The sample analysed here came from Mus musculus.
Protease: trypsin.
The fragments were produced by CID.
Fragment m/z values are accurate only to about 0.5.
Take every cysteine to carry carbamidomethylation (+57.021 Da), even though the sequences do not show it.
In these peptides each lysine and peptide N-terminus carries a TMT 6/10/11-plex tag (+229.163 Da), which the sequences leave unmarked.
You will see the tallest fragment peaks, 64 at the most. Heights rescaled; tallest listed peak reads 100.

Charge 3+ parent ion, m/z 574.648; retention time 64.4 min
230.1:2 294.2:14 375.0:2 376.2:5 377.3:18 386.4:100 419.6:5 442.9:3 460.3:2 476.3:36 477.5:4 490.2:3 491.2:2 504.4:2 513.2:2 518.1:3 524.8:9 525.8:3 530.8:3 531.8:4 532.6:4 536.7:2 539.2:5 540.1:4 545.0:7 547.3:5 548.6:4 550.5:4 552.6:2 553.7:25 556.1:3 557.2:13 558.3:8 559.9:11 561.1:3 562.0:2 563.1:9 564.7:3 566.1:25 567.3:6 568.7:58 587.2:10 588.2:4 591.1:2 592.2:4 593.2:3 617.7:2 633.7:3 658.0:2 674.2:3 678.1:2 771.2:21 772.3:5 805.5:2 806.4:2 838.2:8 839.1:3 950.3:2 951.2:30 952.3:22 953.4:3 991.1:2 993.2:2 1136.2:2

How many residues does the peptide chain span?
Residues: 11.

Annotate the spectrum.
376.2 [y1+], 490.2 [y2+], 587.2 [y3+], 294.2 [y3++], 674.2 [y4+], 771.2 [y5+], 386.4 [y5++], 442.9 [y6++], 838.2 [b5+], 419.6 [b5++], 951.2 [b6+], 476.3 [b6++], 524.8 [b7++], 377.3 [y5-H2O++], 559.9 [b3+ or b8-NH3++], 588.2 [y3+ M+1], 772.3 [y5+ M+1], 839.1 [b5+ M+1], 952.3 [b6+ M+1]

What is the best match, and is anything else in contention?
GICDYLPSPNK (0.99)

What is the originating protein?
Ankyrin repeat and LEM domain-containing protein 2 (Ankle2, Q6P1H6), residues 259 to 269.

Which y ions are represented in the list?
y1, y2, y3, y4, y5 and y6.